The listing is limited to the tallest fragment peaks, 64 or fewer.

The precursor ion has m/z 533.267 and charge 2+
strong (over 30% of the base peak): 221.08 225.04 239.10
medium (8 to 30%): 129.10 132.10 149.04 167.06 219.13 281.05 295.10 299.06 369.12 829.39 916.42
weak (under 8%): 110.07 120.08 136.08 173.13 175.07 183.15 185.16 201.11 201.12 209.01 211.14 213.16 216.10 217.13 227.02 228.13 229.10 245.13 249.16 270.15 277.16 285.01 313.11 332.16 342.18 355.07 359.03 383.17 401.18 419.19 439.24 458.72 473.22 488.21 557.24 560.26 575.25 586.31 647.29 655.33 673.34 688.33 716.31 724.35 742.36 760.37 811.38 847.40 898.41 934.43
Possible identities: {"IPMPFSSSSL": 0.99}
Molecular formula: C48H76N10O15S
Theoretical neutral mass: 1064.5212 Da
Bonds covered: 8 of 9
Protein match: MHC class II transactivator (CIITA, P33076)
Protein positions: 208-217
Organism: Homo sapiens
Precursor neutral mass: 1064.519 Da
Peak identities: 132.10 -> y1, 219.13 -> y2, 724.35 -> y7, 211.14 -> b2, 342.18 -> b3, 439.24 -> b4, 586.31 -> b5, 673.34 -> b6, 760.37 -> b7, 847.40 -> b8, 934.43 -> b9, 201.12 -> y2-H2O, 655.33 -> b6-H2O, 742.36 -> b7-H2O, 829.39 -> b8-H2O, 916.42 -> b9-H2O, 183.15 -> a2, 120.08 -> imm(F)

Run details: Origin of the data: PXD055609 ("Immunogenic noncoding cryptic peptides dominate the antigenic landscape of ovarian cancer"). In terms of species, the sample is from Homo sapiens. Sample details: clinical group: metastatic ovarian cancer; extract: HLA class I immunopeptidome. The spectra come from peptides that were not subjected to protease digestion. Precursors were fragmented using HCD; instrument: Orbitrap Eclipse.